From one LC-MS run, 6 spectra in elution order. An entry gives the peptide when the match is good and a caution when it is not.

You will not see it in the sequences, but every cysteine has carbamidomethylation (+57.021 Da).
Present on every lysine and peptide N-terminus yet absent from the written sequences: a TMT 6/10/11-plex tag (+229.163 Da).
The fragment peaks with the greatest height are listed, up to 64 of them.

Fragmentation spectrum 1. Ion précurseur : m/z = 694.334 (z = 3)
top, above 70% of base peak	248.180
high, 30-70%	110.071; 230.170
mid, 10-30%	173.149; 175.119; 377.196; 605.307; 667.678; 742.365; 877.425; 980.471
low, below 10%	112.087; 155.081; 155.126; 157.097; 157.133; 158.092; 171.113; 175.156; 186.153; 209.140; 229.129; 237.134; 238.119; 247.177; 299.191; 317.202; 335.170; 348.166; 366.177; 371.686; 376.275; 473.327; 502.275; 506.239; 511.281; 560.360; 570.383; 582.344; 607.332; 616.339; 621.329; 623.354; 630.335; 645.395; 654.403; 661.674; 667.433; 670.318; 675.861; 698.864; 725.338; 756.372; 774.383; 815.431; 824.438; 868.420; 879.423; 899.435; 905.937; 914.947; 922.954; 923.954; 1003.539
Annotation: [(110.07, "imm(H)"), (112.09, "imm(R-NH3)"), (158.09, "y1-NH3"), (175.12, "y1"), (229.13, "y2-NH3"), (230.17, "intact tag"), (348.17, "int. HVE-H2O"), (366.18, "int. HVE"), (371.69, "y6^2+"), (377.20, "y3"), (506.24, "y4"), (605.31, "y5"), (725.34, "y6-NH3"), (742.37, "y6"), (868.42, "b14-H3PO4^2+"), (879.42, "y7"), (980.47, "y8")]
Interpretation: ARSTS[+79.9663]ATDTHHVEMAR selected as M+2
Certainty: 60%
Lower-ranked matches: ARSTSAT[+79.9663]DTHHVEMAR selected as M+2 (prob. 20%); ARS[+79.9663]TSATDTHHVEMAR selected as M+2 (prob. 10%); ARST[+79.9663]SATDTHHVEMAR selected as M+2 (prob. 5%)
The fragments leave the site open.

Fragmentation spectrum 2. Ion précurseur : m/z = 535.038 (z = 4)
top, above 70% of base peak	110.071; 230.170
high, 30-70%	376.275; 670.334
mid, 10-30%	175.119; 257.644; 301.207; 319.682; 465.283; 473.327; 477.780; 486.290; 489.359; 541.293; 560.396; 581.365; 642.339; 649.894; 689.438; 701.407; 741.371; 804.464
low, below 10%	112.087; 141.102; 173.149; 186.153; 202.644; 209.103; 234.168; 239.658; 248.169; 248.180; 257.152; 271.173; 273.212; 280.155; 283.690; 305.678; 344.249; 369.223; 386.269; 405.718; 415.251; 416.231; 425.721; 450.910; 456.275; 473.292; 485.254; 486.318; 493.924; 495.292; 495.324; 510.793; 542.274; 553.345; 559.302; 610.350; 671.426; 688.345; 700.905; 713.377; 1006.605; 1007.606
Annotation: [(110.07, "imm(H)"), (209.10, "int. AH"), (230.17, "intact tag"), (273.21, "a1"), (301.21, "b1"), (376.28, "y1"), (416.23, "b2"), (473.29, "int. KD"), (485.25, "b3-H3PO4"), (489.36, "y2"), (495.32, "int. HK"), (542.27, "b4-H3PO4"), (560.40, "y3"), (581.37, "y6^2+"), (610.35, "int. HKD"), (649.89, "y7^2+"), (670.33, "b5-H3PO4"), (671.43, "y4-H2O"), (689.44, "y4"), (741.37, "b6-H3PO4"), (804.46, "y5")]
Interpretation: AN[+0.9840]S[+79.9663]GQAHKDEALK
Certainty: 85%
Lower-ranked matches: none of these (prob. 15%)
Modified residues: deamidation on N2 and phosphorylation on S3
Theoretical neutral mass: 2136.1185 Da

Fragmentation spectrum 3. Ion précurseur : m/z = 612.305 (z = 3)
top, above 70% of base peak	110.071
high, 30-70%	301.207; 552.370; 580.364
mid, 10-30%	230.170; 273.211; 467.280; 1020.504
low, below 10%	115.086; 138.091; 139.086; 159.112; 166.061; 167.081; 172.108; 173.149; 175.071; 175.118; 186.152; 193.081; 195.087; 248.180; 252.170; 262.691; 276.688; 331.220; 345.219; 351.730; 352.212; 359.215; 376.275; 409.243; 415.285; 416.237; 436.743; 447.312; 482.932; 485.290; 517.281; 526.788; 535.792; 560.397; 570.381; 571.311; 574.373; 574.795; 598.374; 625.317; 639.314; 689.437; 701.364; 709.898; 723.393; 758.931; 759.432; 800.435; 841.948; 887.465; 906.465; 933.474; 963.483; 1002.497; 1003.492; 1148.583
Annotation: nothing assigned
Interpretation: unknown

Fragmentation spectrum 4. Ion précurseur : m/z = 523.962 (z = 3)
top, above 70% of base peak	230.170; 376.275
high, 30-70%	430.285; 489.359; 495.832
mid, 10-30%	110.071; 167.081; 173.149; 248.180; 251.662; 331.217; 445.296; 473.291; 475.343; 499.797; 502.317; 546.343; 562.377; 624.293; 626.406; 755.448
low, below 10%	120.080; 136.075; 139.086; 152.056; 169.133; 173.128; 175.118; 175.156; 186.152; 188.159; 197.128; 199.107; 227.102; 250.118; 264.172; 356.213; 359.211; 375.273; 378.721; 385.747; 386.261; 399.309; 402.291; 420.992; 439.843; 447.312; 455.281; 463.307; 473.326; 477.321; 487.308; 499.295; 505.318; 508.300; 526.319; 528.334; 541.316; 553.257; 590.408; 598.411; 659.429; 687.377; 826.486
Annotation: [(230.17, "intact tag"), (331.22, "b1"), (376.28, "y1"), (402.29, "a2"), (430.29, "b2"), (445.30, "y2-H2O"), (463.31, "y2"), (546.34, "y3-H3PO4"), (598.41, "a4"), (626.41, "b4"), (755.45, "b5"), (826.49, "b6")]
Interpretation: TVPVEAVT[+79.9663]SK selected as M+1
Certainty: 50%
Lower-ranked matches: TVPVEAVTS[+79.9663]K selected as M+1 (prob. 50%)
The fragments leave the site open.

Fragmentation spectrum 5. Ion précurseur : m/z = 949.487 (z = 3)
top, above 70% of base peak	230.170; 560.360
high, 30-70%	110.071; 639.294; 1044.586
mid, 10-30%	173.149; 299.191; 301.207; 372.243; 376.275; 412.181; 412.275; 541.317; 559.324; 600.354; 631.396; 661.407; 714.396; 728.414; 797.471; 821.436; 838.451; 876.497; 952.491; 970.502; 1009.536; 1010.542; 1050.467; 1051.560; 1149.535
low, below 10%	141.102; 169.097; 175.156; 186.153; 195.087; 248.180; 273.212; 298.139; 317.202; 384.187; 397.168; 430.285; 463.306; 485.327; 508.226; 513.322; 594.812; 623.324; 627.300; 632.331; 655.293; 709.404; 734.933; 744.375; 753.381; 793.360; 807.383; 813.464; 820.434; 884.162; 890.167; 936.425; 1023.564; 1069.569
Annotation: [(230.17, "intact tag"), (273.21, "a1"), (301.21, "b1"), (372.24, "b2"), (376.28, "y1"), (485.33, "b3"), (600.35, "b4"), (631.40, "y4"), (714.40, "b6"), (797.47, "y6-H3PO4"), (813.46, "b7")]
Interpretation: AALDGGVAS[+79.9663]AASPESKPS[+79.9663]PGTK selected as M+1
Certainty: 40%
Lower-ranked matches: AALDGGVASAAS[+79.9663]PESKPS[+79.9663]PGTK selected as M+1 (prob. 25%); AALDGGVASAASPES[+79.9663]KPS[+79.9663]PGTK selected as M+1 (prob. 10%); none of these (prob. 25%)
The fragments leave the site open.

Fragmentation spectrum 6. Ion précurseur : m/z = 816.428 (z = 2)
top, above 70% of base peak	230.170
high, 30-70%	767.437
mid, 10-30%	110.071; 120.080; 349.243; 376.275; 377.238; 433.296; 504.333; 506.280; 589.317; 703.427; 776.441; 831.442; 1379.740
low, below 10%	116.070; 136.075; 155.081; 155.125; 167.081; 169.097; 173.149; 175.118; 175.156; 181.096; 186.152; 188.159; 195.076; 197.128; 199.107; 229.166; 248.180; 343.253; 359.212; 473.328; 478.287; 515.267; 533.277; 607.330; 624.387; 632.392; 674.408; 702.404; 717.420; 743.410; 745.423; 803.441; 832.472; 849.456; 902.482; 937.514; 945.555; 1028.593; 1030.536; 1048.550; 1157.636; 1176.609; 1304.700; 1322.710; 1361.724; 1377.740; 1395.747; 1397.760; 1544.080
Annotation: [(120.08, "imm(F)"), (230.17, "intact tag"), (349.24, "a1"), (376.28, "y1"), (377.24, "b1"), (433.30, "y2"), (478.29, "a2"), (504.33, "y3"), (506.28, "b2"), (589.32, "b3-H3PO4"), (632.39, "y4"), (702.40, "b4-H3PO4"), (703.43, "y5"), (767.44, "precursor-H3PO4^2+"), (831.44, "b5-H3PO4"), (832.47, "y6"), (902.48, "b6-H3PO4"), (945.56, "y7"), (1028.59, "y8-H3PO4"), (1030.54, "b7-H3PO4"), (1157.64, "y9-H3PO4")]
Interpretation: FET[+79.9663]LQ[+0.9840]AQAGK
Certainty: 90%
Modified residues: phosphorylation on T3 and deamidation on Q5
Theoretical neutral mass: 1630.8373 Da

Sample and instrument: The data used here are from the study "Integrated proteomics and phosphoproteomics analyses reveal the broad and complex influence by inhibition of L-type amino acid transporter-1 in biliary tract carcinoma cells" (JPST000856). The sample was taken from Homo sapiens. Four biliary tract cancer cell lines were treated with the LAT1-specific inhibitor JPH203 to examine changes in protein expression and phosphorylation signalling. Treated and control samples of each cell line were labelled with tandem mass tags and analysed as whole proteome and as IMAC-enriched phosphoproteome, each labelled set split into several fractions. Enzyme used for proteolysis: trypsin. What were the spectra measured on? Q Exactive.